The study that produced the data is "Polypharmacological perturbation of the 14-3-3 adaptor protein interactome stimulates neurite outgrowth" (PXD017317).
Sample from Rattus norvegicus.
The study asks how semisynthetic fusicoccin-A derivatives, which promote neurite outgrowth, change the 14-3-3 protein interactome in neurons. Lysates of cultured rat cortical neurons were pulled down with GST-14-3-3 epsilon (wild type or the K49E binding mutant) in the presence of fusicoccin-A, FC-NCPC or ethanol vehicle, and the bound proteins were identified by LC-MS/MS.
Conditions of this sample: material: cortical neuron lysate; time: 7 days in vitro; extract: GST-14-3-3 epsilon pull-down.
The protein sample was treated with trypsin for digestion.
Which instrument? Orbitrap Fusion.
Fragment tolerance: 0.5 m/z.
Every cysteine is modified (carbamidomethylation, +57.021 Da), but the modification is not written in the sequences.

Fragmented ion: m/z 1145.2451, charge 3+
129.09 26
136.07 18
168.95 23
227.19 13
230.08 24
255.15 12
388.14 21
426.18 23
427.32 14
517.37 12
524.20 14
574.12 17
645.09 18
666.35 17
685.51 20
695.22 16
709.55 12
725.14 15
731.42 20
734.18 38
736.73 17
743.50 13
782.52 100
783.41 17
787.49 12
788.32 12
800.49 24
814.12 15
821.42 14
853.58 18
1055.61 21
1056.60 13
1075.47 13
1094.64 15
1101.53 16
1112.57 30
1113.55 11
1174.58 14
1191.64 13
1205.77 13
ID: ATKSPEEGAETPVYLALLPPGAEGPHGQFVQDK
Conf.: probable
PTMs: none; Precursor mass error: -1.9 ppm; Explained intensity: 53%; Bonds covered: 10 of 32; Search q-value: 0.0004; Order not shown by the fragments: A1-S4, P5-E7, A9-T11, P12-L15, A16-P19, G21-E23, P25-H26, G27-K33
Annotated peaks: y7+ 821.42; y9+ 1055.61; y10+ 1112.57; y13++ 685.51; y14++ 734.18; b4+ 388.14; b7+ 743.50; b8+ 800.49; b11+ 1101.53; b15++ 787.49; y1-H2O+ 129.09; y10-H2O+ 1094.64; b16-H2O++ 814.12; y15++ or b8-H2O+ 782.52; imm Y 136.07; y9+ M+1 1056.60; y10+ M+1 1113.55